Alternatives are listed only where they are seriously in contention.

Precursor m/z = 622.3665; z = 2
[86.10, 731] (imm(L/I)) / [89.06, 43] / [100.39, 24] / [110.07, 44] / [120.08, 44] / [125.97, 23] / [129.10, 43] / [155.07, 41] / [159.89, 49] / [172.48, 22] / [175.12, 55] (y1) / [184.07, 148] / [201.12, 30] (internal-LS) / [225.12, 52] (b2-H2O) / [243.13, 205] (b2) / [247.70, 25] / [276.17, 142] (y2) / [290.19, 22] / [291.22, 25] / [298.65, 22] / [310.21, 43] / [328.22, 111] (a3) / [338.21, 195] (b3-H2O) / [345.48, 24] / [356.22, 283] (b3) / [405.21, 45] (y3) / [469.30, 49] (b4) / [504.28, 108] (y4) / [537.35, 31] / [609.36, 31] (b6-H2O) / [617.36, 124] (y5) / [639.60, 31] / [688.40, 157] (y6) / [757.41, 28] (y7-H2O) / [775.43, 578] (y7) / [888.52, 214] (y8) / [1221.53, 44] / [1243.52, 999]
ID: [Formyl]-ITLLSALVETR
Chance of being right: 0.85
Not ruled out: other [0.15]
Calculated monoisotopic mass: 1242.7184 Da; Precursor error: +0.1 ppm; Matched intensity: 64%; Protein match: Alpha-1-antichymotrypsin (SERPINA3, P01011); Residues: 380-390; Order not shown by the fragments: I1-T2

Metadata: The sample material stems from Homo sapiens. Proteolysis was carried out with trypsin. Run on Q Exactive. Note that fragments of known charge are reported as if singly charged.